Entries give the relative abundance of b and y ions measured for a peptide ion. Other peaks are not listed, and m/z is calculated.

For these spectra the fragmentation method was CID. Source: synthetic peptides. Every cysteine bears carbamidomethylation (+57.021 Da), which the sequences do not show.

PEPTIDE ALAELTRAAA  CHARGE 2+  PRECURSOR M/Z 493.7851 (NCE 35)
161.092 2 y2
185.128 4 b2
232.129 2 y3
256.166 2 b3
378.224 3 b7++
385.208 5 b4
388.230 6 y4
401.725 8 y8++
413.743 28 b8++
449.261 100 b9++
458.267 2 y9++
489.278 3 y5
599.340 7 b6
602.362 10 y6
731.405 6 y7
755.441 9 b7
802.442 12 y8
826.478 20 b8
897.515 3 b9

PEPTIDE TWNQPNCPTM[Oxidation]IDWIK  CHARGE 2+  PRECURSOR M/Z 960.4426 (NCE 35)
288.134 6 b2
402.177 2 b3
446.276 7 y3
530.236 13 b4
561.303 7 y4
627.289 1 b5
647.302 1 y10++
674.387 6 y5
695.828 18 y11++
741.331 4 b6
759.858 9 y12++
816.879 21 y13++
821.423 5 y6
901.362 10 b7
909.919 2 y14++
922.470 4 y7
1019.523 24 y8
1099.463 2 b9
1179.554 11 y9
1246.498 3 b10
1293.597 5 y10
1359.582 6 b11
1390.649 100 y11
1474.609 8 b12
1518.708 5 y12
1632.751 3 y13
1660.688 3 b13
1773.772 4 b14

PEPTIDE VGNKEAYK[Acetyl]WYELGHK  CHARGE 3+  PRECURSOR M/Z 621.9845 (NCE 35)
227.642 2 y4++
264.642 2 b5++
271.140 3 b3
284.172 3 y2
300.161 1 b6++
341.193 7 y3
373.695 7 y6++
381.693 4 b7++
399.235 4 b4
454.277 19 y4
466.735 38 y7++
528.278 8 b5
551.788 22 y8++
559.785 31 b9++
583.320 39 y5
599.315 12 b6
633.319 6 y9++
641.317 6 b10++
668.838 9 y10++
705.838 10 b11++
733.359 18 y11++
746.383 77 y6
762.378 25 b7
790.891 1 b13++
797.407 13 y12++
854.428 20 y13++
859.420 25 b14++
882.939 43 y14++
932.484 100 b8
1102.568 4 y8
1118.563 8 b9

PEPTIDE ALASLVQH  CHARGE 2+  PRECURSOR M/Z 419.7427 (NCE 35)
156.077 2 y1
185.128 39 b2
256.166 14 b3
284.135 3 y2
327.682 10 y6++
343.198 6 b4
383.204 26 y3
384.224 9 y7++
456.282 13 b5
496.288 11 y4
555.350 4 b6
583.320 32 y5
654.357 100 y6
683.409 2 b7

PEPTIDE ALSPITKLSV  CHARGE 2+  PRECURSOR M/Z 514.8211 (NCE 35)
185.128 15 b2
205.118 32 y2
272.160 26 b3
318.202 4 y3
356.224 2 b7++
369.213 3 b4
379.245 42 y7++
412.766 3 b8++
422.761 100 y8++
446.297 6 y4
456.282 22 b9++
479.303 6 y9++
482.297 7 b5
547.345 6 y5
583.345 5 b6
660.429 3 y6
711.440 4 b7
757.482 50 y7
824.524 36 b8
844.514 33 y8
911.556 18 b9

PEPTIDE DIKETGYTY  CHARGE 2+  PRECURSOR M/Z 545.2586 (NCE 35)
182.081 43 y1
229.118 22 b2
283.129 61 y2
357.213 3 b3
404.198 2 b7++
431.203 7 y7++
446.192 18 y3
454.722 37 b8++
486.256 7 b4
487.745 3 y8++
503.214 12 y4
587.304 21 b5
604.261 5 y5
644.325 5 b6
733.304 10 y6
807.388 60 b7
861.399 79 y7
908.436 100 b8